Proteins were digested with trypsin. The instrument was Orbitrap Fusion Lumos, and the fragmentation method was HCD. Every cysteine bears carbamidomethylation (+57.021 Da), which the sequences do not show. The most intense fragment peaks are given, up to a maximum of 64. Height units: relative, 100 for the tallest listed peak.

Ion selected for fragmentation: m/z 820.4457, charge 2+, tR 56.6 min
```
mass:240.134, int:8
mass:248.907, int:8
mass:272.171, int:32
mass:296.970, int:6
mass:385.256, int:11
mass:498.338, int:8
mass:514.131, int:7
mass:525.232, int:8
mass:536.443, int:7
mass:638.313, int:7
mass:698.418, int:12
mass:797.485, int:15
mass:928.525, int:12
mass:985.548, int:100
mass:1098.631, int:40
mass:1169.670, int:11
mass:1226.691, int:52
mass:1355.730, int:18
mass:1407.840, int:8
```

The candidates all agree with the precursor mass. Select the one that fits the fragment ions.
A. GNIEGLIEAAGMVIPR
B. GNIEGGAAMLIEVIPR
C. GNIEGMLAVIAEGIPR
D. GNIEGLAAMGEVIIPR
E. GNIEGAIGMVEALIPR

Choose E, GNIEGAIGMVEALIPR.

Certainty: firm, 99%
Peaks accounted for:
272.171 y2
385.256 y3
498.338 y4
698.418 y6
797.485 y7
928.525 y8
985.548 y9
1098.631 y10
1169.670 y11
1226.691 y12
1355.730 y13
525.232 b6-17
638.313 b7-17